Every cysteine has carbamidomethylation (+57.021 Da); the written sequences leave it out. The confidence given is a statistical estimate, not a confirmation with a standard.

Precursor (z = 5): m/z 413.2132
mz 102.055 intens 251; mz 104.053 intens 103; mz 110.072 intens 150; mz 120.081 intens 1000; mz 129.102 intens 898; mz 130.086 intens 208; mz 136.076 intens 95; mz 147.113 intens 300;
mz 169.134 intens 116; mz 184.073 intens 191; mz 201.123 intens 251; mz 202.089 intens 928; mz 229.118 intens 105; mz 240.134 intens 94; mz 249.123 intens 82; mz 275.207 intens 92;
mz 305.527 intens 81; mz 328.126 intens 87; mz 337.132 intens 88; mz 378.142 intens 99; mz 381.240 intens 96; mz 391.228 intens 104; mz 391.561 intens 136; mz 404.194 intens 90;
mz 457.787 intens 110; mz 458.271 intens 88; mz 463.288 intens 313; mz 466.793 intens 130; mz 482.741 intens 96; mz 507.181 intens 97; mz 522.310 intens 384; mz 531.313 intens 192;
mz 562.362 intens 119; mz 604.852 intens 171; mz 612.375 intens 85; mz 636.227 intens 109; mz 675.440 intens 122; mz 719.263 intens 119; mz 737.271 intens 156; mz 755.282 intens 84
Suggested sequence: VEEHEETFEEKLVSTKK
Probability correct: 0.99
PTMs: none
Elemental formula: C90H144N22O33
Calculated mass: 2061.0266 Da
Error: +1.5 ppm
Backbone bonds with an ion: 9 of 16
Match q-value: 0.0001
From protein: Neurofilament medium polypeptide (NEFM, P07197)
Measured neutral mass: 2061.030 Da
Residues whose order the peaks leave open: V1-E2, E3-T7, E10-K11, S14-T15
Assignments: 102.055: imm E, 110.072: imm H, 120.081: imm F, 129.102: y1-H2O, 130.086: y1-NH3, 147.113: y1, 201.123: a2, 229.118: b2, 249.123: internal TF, 275.207: y2, 457.787: y8-H2O^2, 463.288: y4, 466.793: y8^2, 522.310: y9-H2O^2, 531.313: y9^2, 562.362: y5, 604.852: y10^2, 675.440: y6

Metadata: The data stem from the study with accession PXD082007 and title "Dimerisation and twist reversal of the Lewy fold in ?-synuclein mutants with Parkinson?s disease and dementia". Taxonomy: Homo sapiens. Experimental condition: material: brain; extract: sarkosyl-insoluble fraction; clinical group: Parkinson's disease; method: label-free LC-MS/MS, Q Exactive Plus. The digest was prepared with trypsin. Fragmented using HCD.